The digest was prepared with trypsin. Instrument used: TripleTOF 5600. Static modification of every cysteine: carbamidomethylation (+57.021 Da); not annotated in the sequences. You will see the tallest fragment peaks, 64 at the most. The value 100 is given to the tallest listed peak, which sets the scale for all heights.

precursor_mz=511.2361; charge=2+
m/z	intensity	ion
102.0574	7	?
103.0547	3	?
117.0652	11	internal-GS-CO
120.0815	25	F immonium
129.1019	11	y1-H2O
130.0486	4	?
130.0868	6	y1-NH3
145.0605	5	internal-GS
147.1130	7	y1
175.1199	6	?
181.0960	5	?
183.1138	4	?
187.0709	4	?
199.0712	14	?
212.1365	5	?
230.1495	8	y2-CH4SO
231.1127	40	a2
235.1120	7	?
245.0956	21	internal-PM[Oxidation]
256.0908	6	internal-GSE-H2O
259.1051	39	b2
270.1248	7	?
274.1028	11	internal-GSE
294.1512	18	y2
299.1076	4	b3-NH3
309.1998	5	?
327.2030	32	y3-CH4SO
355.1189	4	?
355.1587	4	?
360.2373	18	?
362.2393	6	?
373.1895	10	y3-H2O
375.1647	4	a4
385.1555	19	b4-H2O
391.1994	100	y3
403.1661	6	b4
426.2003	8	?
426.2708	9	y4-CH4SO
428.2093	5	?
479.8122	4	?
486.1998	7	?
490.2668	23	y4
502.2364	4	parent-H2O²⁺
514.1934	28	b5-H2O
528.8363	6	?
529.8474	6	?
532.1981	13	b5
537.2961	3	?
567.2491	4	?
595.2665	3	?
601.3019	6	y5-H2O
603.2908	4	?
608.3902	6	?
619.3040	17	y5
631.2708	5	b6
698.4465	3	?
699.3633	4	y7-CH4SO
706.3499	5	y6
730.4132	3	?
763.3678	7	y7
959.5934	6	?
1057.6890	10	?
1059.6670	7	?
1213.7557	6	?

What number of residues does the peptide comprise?
Peptide length = 9 residues.

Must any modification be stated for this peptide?
Yes, the peptide has cyclisation to pyroglutamate on the N-terminus and oxidation on M8.

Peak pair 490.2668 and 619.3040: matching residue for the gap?
Delta = 129.0372; match: glutamate (E) (residue mass 129.0426).

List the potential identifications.
[Gln->pyro-Glu]-QFGSEVPM[Oxidation]K
Confidence in the match: near certain
Could also be: none close

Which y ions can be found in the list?
y1, y2, y3, y4, y5, y6 and y7.

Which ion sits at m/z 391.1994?
m/z 391.1994 is due to y3, that is, the last 3 residues (PMK), charge 1+.

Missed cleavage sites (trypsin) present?
Count: 0.

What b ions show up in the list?
b2, b4, b5 and b6.